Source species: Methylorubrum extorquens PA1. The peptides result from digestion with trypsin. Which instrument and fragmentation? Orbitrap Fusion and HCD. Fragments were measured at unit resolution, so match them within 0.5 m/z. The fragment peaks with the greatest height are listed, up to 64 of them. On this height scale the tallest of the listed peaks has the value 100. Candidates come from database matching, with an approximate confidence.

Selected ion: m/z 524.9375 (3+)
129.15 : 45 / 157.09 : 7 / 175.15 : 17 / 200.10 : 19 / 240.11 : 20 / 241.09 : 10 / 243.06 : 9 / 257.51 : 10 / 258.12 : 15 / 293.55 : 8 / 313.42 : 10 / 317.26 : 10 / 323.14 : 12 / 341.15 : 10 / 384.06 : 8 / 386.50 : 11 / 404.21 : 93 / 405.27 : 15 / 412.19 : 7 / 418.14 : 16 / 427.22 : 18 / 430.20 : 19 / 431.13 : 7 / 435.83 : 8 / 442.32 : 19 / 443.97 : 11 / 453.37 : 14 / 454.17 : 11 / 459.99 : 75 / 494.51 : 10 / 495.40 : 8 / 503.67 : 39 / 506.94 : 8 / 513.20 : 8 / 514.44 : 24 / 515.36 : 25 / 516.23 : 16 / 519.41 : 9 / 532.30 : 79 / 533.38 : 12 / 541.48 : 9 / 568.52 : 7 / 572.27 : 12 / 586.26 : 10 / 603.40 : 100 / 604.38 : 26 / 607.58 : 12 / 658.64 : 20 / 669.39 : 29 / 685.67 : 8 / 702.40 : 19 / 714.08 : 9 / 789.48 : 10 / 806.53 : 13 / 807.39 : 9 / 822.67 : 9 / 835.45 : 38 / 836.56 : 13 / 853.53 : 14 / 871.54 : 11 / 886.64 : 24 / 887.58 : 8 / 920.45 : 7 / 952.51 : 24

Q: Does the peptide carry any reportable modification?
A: None to report.

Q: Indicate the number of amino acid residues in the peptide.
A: 15 residues long.

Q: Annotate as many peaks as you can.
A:
ion	m/z
y1 +R	175.15
y3 +AA	317.26
y4 +S	404.21
y5 +Q	532.30
y6 +A	603.40
y7 +V	702.40
y8 +S	789.48
y9 +P	886.64
y9++	443.97
y11++ +KE	572.27
y13++ +TA	658.64
b2 +EQ	258.12
b4 +TA	430.20
b8	871.54
y1-H2O	157.09
b2-H2O	240.11
b3-H2O	341.15
b4-H2O	412.19
b8-H2O++	427.22
b9-H2O	952.51
y4 13C	405.27
b4 13C	431.13
y5 13C	533.38
y6 13C	604.38
y9 13C	887.58

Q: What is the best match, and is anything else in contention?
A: EQTAKEPSVAQSAAR, 0.99

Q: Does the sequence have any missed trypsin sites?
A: Missed cleavage count: 1; located after K5.